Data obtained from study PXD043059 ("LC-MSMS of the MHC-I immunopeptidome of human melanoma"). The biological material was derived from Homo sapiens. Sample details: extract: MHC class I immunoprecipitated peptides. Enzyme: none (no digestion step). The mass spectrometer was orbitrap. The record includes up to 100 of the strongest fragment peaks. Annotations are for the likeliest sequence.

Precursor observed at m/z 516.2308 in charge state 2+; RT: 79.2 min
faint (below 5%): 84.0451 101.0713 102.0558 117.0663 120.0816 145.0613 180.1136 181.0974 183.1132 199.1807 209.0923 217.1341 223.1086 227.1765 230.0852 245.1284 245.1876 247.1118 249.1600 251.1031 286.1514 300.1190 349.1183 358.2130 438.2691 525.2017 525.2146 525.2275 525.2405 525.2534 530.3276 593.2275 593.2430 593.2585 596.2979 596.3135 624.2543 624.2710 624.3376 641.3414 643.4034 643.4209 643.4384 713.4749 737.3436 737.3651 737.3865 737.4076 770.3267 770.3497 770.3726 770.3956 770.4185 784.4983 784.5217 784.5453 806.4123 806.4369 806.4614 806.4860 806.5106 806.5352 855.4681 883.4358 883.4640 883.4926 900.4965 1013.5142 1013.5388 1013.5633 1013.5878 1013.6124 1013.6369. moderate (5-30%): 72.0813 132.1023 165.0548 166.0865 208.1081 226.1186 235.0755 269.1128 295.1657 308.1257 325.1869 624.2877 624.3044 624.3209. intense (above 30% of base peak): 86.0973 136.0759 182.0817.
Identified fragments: 86.0973 = L/I immonium, 117.0663 = GS-CO internal, 120.0816 = F immonium, 136.0759 = Y immonium, 145.0613 = GS internal, 182.0817 = y1, 217.1341 = PF-CO internal, 235.0755 = b2, 245.1284 = PF internal, 251.1031 = y2-H2O, 269.1128 = y2, 308.1257 = y3-H2O, 349.1183 = b3, 358.2130 = PFL internal, 593.2430 = b5
Best candidate: M(ox)SNPFLGSY
Match confidence: very high, 99%
Mods: oxidation on M1
Theoretical neutral mass: 1030.4430 Da
Mass error: +3.9 ppm
Intensity explained: 48%
Backbone bonds with an ion: 5 of 8
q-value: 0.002
Residues whose order the peaks leave open: M1-S2, P4-F5, L6-G7